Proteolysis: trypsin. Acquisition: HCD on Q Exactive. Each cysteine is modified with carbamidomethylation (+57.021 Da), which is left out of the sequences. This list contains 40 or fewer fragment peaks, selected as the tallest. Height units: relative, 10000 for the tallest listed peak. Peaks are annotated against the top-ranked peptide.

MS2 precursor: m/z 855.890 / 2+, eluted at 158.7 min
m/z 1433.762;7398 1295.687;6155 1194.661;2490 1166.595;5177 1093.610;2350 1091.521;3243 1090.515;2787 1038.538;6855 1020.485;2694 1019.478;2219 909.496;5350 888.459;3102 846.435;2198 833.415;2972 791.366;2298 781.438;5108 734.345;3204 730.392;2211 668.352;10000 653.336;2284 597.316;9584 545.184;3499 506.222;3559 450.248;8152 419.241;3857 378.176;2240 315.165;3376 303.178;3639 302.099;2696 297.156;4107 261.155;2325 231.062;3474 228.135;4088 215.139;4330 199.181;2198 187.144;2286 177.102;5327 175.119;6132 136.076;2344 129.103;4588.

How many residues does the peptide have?
14 amino acid residues.

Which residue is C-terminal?
That is arginine (R).

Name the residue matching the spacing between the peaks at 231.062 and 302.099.
A gap of 71.037 fits alanine (A), residue mass 71.037.

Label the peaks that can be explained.
y1 +R: 175.119
y2 +Q: 303.178
y3 +F: 450.248
y4 +F: 597.316
y5 +A: 668.352
y6 +L: 781.438
y7 +Q: 909.496
y8 +E: 1038.538
y9 +Q: 1166.595
b2 +DD: 231.062
b3 +A: 302.099
b5 +NE: 545.184

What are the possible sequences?
DDANEQEQLAFFQR
Probability correct: 99%

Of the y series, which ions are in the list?
y1, y2, y3, y4, y5, y6, y7, y8 and y9.

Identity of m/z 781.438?
The signal at m/z 781.438 corresponds to y6, namely the last 6 residues (LAFFQR), charge 1+.

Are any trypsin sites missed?
Count: 0.

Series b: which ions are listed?
b2, b3 and b5.